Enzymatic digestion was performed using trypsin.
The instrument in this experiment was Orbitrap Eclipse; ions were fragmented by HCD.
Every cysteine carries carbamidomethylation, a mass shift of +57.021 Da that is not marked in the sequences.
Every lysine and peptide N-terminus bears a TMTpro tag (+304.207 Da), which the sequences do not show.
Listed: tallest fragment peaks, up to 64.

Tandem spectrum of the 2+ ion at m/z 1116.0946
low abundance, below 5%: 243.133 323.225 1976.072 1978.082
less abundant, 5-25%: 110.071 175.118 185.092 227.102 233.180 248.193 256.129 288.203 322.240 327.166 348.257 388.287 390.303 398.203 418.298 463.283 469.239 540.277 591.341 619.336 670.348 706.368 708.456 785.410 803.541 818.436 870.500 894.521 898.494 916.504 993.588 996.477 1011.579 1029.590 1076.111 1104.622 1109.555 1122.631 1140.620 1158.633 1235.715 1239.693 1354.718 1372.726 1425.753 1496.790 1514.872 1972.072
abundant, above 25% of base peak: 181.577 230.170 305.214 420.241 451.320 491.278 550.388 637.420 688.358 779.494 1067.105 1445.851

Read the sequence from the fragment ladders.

The precursor at m/z 1116.0946, charge 2+, has a neutral mass of 2230.175 Da.

y series, C-terminal residue first, counted from water plus a proton (19.018):
y1 451.320: +432.302 = K(+304.21)
y2 550.388: +99.068 = V
y3 637.420: +87.032 = S
y4 708.456: +71.036 = A
y5 779.494: +71.038 = A
y6 894.521: +115.027 = D
y7 993.588: +99.067 = V
y8 1122.631: +129.043 = E
y9 1235.715: +113.084 = L/I
y11 1445.851: +210.136 = a mass that would fit L/I + P
Step from the final y ion to the whole peptide (MH+): 785.33 = unidentified residues

b series read N-terminus first; origin at a proton (1.007):
b1 420.241: +419.234 = D with the terminal +304.21
b2 491.278: +71.037 = A
b3 619.336: +128.058 = Q
b? 996.477: +377.141 = unidentified residues
b? 1109.555: +113.078 = L/I

From b 619.336, y 1445.851 and the neutral mass: 167.00 = S(+79.97)

The steps fix DAQS[Phospho]{210.136}LEVDAASVK, where a mass stands for residues that they leave open. Read L as L or I.

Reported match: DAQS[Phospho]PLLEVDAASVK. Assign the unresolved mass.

- PL: calculated 210.137, observed 210.136
Its calculated mass is 2230.174 Da, and the precursor gives 2230.175.

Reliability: near certain, 99%
Matched peaks:
mz,ion
243.133,LE internal
305.214,cleaved tag
420.241,b1
451.320,y1
463.283,a2
491.278,b2
550.388,y2
591.341,a3
619.336,b3
637.420,y3
688.358,b4-H3PO4
708.456,y4
779.494,y5
785.410,b5-H3PO4
894.521,y6
898.494,b6-H3PO4
993.588,y7
996.477,b6
1011.579,b7-H3PO4
1067.105,prec-H3PO4++
1104.622,y8-H2O
1109.555,b7
1122.631,y8
1140.620,b8-H3PO4
1235.715,y9
1239.693,b9-H3PO4
1354.718,b10-H3PO4
1425.753,b11-H3PO4
1445.851,y11
1496.790,b12-H3PO4
1514.872,y12-H3PO4